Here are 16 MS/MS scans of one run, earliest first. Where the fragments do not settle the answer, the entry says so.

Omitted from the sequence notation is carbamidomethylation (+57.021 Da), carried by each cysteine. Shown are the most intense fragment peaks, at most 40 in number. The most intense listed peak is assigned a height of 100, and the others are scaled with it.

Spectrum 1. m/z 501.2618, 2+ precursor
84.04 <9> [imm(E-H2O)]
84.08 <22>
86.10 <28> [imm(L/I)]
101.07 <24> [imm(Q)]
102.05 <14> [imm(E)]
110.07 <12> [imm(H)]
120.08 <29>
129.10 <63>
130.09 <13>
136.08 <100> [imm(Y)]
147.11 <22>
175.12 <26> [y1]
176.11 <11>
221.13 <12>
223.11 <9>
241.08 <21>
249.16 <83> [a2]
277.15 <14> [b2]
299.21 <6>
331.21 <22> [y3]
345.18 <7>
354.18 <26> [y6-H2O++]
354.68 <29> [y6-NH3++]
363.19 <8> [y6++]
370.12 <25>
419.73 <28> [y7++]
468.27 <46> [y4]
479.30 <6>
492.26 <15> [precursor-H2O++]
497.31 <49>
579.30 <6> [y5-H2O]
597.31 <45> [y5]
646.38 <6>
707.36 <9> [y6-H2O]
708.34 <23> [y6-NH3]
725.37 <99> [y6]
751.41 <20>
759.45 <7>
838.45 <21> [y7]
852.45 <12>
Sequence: YLQEHGVR
Estimated probability: 0.99
Modifications: none; Molecular formula: C44H68N14O13; Monoisotopic mass: 1000.5090 Da; Order not fixed by the main ion series: G6-V7

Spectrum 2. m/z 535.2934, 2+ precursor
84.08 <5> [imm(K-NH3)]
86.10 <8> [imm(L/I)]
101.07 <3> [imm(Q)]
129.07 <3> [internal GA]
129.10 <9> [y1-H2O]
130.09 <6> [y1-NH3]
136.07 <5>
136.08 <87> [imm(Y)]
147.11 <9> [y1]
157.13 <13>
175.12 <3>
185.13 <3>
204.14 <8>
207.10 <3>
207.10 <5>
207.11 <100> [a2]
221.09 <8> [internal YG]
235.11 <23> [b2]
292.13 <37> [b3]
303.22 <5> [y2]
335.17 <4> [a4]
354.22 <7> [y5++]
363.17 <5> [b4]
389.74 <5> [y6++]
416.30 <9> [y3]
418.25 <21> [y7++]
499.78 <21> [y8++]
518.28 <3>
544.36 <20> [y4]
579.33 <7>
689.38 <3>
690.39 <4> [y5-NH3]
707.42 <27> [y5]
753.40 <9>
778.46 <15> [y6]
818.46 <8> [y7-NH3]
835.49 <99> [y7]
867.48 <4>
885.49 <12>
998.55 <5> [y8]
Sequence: AYGAYQLRK
Estimated probability: 0.99
Modifications: none; Molecular formula: C49H76N14O13; Monoisotopic mass: 1068.5716 Da; Order not fixed by the main ion series: none

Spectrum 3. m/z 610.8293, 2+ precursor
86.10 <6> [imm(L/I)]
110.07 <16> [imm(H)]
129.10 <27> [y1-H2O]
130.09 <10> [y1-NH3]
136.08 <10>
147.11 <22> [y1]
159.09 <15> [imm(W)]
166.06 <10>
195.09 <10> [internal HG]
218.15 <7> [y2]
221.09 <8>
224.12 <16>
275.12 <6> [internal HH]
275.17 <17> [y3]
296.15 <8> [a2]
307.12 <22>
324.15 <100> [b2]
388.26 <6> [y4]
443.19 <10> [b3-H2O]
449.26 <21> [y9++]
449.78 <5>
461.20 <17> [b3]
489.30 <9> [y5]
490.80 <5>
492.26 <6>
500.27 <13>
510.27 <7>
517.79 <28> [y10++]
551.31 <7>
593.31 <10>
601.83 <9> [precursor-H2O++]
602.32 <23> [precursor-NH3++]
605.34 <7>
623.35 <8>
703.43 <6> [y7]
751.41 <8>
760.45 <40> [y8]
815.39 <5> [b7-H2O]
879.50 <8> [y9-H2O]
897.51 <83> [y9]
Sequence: WHHGTLTIGAK
Estimated probability: 0.99
Modifications: none; Molecular formula: C56H85N17O14; Monoisotopic mass: 1219.6462 Da; Order not fixed by the main ion series: T5-L6

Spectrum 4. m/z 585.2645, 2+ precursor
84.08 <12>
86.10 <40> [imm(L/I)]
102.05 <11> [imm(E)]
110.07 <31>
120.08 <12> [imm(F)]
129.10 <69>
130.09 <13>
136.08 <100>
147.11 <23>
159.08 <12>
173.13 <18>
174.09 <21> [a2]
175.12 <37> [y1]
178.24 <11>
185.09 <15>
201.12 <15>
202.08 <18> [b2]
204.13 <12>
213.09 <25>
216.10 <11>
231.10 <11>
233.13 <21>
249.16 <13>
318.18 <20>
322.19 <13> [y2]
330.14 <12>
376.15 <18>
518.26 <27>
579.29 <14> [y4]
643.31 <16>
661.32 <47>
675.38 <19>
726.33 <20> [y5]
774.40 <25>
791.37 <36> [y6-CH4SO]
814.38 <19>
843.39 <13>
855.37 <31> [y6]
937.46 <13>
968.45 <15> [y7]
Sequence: NSLEM(ox)EQFR
Estimated probability: 0.99
Modifications: oxidation on M5; Molecular formula: C48H76N14O18S; Monoisotopic mass: 1168.5183 Da; Order not fixed by the main ion series: N1-S2, E6-Q7

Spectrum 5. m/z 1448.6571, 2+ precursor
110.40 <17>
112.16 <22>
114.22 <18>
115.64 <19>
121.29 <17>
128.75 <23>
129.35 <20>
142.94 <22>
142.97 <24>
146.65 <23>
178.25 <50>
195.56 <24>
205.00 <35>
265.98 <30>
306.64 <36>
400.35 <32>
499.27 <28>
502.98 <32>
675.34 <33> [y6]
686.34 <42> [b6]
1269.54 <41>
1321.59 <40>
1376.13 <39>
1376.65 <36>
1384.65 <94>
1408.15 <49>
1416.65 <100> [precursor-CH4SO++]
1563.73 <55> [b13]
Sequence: VIDEQTYIDKKDDM(ox)M(ox)SNYGVQSER
Estimated probability: 0.60
Other candidates: anything else (0.40)

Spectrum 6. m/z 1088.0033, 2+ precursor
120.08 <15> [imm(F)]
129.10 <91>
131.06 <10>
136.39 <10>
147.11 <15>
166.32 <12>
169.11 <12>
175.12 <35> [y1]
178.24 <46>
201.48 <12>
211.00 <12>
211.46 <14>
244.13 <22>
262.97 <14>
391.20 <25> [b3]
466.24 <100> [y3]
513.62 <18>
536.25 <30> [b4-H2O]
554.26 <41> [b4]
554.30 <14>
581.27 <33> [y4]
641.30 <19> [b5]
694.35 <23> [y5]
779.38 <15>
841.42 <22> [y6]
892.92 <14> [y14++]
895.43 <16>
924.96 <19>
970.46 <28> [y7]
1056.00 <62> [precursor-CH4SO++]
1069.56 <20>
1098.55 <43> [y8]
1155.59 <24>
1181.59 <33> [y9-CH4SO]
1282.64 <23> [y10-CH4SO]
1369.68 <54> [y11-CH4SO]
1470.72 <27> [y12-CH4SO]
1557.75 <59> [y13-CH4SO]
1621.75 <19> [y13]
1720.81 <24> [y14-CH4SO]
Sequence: FDKYSTSTM(ox)KEFIDYQR
Estimated probability: 0.99
Modifications: oxidation on M9; Molecular formula: C97H143N23O32S; Monoisotopic mass: 2173.9990 Da; Order not fixed by the main ion series: F1-K3, T6-M9, Y15-Q16

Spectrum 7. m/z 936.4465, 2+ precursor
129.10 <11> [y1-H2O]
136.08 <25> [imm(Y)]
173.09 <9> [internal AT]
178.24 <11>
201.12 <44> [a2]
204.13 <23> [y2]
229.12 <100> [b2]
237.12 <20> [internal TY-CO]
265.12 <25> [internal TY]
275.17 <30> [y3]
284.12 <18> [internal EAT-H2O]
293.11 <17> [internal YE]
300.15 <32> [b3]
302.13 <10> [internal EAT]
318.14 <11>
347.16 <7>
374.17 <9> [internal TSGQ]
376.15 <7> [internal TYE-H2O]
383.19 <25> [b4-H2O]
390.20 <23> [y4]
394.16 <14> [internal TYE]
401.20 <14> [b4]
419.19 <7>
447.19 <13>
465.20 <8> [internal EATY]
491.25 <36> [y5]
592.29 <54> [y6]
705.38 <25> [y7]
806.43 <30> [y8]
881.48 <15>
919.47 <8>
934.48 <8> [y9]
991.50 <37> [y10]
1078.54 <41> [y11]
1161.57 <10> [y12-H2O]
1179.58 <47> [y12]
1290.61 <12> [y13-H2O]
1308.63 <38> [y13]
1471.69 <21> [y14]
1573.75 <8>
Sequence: VEATYETSGQTLTTDAGK
Estimated probability: 0.99
Modifications: none; Molecular formula: C78H126N20O33; Monoisotopic mass: 1870.8796 Da; Order not fixed by the main ion series: V1-E2, G17-K18

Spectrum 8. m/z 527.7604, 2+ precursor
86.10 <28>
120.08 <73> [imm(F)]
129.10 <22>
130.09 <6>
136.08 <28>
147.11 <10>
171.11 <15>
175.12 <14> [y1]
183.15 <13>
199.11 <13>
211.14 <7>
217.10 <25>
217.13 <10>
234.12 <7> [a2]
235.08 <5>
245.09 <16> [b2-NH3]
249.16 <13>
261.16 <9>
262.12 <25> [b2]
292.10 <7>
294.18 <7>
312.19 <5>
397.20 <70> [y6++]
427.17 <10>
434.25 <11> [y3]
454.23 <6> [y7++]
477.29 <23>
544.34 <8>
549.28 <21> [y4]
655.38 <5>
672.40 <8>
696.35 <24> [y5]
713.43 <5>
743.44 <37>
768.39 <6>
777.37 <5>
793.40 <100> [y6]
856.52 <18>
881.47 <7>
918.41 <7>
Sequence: FNPFDMKR
Estimated probability: 0.99
Modifications: none; Molecular formula: C48H71N13O12S; Monoisotopic mass: 1053.5066 Da; Order not fixed by the main ion series: M6-K7
Probable co-eluting peptide: TPIAQGLLNK, 2+, precursor 527.82. Ions: 147.11 is y1, 199.11 is b2, 261.16 is y2, 312.19 is b3, 544.34 is y5, 672.40 is y6, 743.44 is y7, 856.52 is y8

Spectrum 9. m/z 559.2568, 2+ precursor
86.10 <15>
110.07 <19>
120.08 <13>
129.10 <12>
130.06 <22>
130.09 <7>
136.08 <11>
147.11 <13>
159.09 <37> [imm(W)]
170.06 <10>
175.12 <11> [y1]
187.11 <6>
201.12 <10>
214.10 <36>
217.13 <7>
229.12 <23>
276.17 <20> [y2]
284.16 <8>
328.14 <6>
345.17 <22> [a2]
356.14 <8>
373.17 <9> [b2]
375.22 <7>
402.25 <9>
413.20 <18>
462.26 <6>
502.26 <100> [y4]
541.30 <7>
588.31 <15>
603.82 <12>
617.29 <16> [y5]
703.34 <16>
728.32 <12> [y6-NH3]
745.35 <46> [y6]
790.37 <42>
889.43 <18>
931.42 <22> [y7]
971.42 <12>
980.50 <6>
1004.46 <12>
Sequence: WWQDPETR
Estimated probability: 0.99
Modifications: none; Molecular formula: C51H68N14O15; Monoisotopic mass: 1116.4989 Da; Order not fixed by the main ion series: P5-E6
Probable co-eluting peptide: LDVSDADNLR, 2+, precursor 559.28. Ions: 229.12 is b2, 402.25 is y3, 588.31 is y5, 703.34 is y6, 790.37 is y7, 889.43 is y8, 1004.46 is y9

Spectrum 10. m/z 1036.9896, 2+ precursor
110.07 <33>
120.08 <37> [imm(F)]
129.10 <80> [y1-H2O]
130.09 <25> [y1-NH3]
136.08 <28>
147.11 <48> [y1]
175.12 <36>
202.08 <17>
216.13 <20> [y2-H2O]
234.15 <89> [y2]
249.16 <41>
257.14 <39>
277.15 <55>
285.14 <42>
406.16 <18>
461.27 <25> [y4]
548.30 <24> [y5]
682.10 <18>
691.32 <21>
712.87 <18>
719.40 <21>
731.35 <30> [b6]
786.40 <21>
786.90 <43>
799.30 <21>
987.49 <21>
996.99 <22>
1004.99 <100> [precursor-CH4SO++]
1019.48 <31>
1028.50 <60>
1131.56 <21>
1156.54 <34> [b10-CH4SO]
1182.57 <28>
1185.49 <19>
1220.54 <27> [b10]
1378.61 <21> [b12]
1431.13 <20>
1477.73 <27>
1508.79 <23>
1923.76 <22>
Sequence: MTNIDRLM(ox)NDGTFSNLSK
Estimated probability: 0.85
Other candidates: anything else (0.15)
Modifications: oxidation on M8; Molecular formula: C85H141N25O31S2; Monoisotopic mass: 2071.9667 Da; Order not fixed by the main ion series: M1-R6, L7-D10, G11-T12, N15-L16

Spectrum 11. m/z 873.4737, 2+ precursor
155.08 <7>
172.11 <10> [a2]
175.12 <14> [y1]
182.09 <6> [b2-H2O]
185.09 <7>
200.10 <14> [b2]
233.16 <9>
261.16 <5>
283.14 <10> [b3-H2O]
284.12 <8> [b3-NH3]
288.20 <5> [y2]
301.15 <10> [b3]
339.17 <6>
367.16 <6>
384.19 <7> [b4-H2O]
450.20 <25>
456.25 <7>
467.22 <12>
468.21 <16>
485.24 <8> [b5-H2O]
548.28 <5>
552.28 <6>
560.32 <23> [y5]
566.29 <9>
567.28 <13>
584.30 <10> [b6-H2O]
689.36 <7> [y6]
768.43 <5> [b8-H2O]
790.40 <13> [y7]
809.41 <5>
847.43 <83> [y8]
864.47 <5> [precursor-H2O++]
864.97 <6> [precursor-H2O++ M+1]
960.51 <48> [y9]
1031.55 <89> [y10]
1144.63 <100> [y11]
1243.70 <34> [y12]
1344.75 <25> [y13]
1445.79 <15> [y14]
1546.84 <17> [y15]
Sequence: QATTTVIALGTEGNTIR
Estimated probability: 0.99
Modifications: none; Molecular formula: C73H128N22O27; Monoisotopic mass: 1744.9319 Da; Order not fixed by the main ion series: Q1-A2, G13-T15

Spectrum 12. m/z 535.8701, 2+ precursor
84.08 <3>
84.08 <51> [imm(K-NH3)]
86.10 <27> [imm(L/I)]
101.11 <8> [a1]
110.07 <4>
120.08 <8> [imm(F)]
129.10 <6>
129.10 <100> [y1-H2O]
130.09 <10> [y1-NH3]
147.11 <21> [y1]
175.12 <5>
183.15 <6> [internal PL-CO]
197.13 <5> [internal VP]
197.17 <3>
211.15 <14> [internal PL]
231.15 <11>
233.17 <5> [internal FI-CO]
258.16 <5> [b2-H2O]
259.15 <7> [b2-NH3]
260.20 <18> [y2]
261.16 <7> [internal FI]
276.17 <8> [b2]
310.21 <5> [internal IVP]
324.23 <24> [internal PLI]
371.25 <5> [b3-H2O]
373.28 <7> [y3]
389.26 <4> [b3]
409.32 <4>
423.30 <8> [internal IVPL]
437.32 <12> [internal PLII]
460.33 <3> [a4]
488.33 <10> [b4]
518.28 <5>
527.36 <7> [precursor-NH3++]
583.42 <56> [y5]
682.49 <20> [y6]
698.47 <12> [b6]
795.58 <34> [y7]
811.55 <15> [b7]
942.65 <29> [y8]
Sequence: KFIVPLIIK
Estimated probability: 0.99
Modifications: none; Molecular formula: C55H95N11O10; Monoisotopic mass: 1069.7263 Da; Order not fixed by the main ion series: P5-L6

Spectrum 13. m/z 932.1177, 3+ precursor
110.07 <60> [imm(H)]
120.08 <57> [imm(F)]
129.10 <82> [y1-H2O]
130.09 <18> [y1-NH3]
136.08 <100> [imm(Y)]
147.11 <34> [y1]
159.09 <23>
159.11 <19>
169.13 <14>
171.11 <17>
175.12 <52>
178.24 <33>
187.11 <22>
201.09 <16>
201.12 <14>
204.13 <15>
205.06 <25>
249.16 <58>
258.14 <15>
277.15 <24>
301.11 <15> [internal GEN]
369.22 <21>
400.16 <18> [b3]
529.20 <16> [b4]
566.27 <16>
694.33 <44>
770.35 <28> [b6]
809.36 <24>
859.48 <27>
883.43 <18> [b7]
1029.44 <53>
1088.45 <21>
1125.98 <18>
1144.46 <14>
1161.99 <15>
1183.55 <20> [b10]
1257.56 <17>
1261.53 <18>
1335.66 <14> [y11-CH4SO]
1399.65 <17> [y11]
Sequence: FDHELQIGENIVFEDM(ox)LHYTTVK
Estimated probability: 0.90
Modifications: oxidation on M16; Molecular formula: C126H188N30O40S; Monoisotopic mass: 2793.3320 Da; Order not fixed by the main ion series: F1-H3, L5-Q6, G8-N10, I11-V12, F13-V22

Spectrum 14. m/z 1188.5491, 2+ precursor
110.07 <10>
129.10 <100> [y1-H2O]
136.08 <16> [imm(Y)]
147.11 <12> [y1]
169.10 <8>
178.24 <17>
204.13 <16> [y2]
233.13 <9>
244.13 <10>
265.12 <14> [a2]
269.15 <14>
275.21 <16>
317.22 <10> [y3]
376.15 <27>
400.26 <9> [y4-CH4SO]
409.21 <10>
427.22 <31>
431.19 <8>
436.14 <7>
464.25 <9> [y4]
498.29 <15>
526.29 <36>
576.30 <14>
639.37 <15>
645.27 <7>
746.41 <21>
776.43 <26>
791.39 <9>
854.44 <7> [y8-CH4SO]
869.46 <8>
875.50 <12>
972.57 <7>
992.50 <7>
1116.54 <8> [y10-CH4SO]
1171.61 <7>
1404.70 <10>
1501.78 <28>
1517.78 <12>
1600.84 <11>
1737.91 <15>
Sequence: EYKPYDWTIDFGYAYM(ox)IGK
Estimated probability: 0.60
Other candidates: anything else (0.40)

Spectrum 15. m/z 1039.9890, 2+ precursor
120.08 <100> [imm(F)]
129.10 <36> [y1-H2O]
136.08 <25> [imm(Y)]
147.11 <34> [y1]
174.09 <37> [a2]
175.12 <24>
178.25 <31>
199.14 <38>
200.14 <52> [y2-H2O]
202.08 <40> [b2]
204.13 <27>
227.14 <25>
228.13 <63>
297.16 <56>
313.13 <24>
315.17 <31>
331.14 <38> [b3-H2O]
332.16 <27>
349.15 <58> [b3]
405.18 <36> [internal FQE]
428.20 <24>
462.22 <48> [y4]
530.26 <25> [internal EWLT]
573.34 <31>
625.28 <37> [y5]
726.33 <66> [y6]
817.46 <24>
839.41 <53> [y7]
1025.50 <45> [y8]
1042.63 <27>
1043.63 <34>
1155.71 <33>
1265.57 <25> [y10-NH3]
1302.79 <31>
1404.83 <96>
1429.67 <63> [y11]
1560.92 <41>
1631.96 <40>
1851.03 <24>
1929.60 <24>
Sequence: NSFSTLFQEWLTYDEAK
Estimated probability: 0.99
Modifications: none; Molecular formula: C96H135N21O31; Monoisotopic mass: 2077.9633 Da; Order not fixed by the main ion series: N1-S2, S4-L6, F7-E9, D14-A16
Probable co-eluting peptide: NLSMAGVTFIIIKDEVLGR, 2+, precursor 1038.58. Ions: 175.12 is y1, 228.13 is b2, 315.17 is b3, 573.34 is y5, 1042.63 is y9, 1155.71 is y10

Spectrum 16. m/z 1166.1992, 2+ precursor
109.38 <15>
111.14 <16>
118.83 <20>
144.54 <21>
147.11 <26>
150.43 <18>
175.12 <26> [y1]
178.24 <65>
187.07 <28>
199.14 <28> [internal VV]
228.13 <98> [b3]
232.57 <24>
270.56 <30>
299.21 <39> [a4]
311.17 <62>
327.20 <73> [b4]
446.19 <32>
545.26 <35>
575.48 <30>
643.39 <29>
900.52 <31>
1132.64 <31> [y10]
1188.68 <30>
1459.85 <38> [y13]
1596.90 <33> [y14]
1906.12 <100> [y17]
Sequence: GGIVVPVIHTLLLTVLAMSIER
Estimated probability: 0.90
Modifications: none; Molecular formula: C107H187N27O28S; Monoisotopic mass: 2330.3760 Da; Order not fixed by the main ion series: G1-I3, P6-I8, T10-L12, L13-E21

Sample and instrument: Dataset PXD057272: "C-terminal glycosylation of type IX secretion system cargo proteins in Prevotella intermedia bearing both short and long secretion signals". Sample species: Prevotella intermedia ATCC 25611 = DSM 20706. Sample details: strain: ATCC 25611; medium: brain-heart infusion and tryptic soy broth with hemin, vitamin K and cysteine; time: 24 h growth. Enzyme: trypsin. Instrument: Orbitrap Fusion Lumos.